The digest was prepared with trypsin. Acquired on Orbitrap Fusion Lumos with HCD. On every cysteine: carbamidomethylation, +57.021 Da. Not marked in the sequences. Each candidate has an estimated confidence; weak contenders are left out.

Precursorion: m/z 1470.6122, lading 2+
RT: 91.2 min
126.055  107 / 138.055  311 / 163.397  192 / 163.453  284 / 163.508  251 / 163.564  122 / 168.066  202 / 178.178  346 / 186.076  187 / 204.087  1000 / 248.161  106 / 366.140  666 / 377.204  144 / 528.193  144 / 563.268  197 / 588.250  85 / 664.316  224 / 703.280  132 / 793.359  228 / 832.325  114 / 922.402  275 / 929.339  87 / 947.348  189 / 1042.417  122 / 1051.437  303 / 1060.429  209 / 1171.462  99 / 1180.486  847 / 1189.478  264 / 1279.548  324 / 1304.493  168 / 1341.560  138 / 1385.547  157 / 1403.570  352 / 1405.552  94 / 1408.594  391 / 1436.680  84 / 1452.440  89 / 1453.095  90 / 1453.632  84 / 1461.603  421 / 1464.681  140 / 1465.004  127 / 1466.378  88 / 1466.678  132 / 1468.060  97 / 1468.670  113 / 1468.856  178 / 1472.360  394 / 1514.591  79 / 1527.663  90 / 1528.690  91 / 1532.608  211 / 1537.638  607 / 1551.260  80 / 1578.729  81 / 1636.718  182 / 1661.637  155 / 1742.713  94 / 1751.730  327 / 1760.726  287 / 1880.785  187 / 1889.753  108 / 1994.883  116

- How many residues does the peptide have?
  Peptide length = 25 residues.

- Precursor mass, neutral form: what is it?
  2939.210 Da. Working: subtract the proton mass 1.00728 from the m/z, then multiply by 2.

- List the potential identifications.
  EQ[+0.9840]SELDQ[+0.9840]DLEDVEEVEEEETGEETK, 95%

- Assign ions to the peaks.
  - y2, 248.161
- y3, 377.204
- y5, 563.268
- b5, 588.250
- y6, 664.316
- b6, 703.280
- y7, 793.359
- b7, 832.325
- y8, 922.402
- b8-H2O, 929.339
- b8, 947.348
- b9-H2O, 1042.417
- y9, 1051.437
- b9, 1060.429
- b10-H2O, 1171.462
- y10, 1180.486
- b10, 1189.478
- y11, 1279.548
- b11, 1304.493
- y23++, 1341.560
- b12-H2O, 1385.547
- b12, 1403.570
- y12, 1408.594
- parent-H2O++, 1461.603
- b13-H2O, 1514.591
- b13, 1532.608
- y13, 1537.638
- y14, 1636.718
- b14, 1661.637
- b15-H2O, 1742.713
- y15, 1751.730
- b15, 1760.726
- y16, 1880.785
- b16, 1889.753

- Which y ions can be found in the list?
  y2, y3, y5, y6, y7, y8, y9, y10, y11, y12, y13, y14, y15, y16 and y23.

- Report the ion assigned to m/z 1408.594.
  Peak at m/z 1408.594, assigned y12: the last 12 residues (EVEEEETGEETK), charge 1+.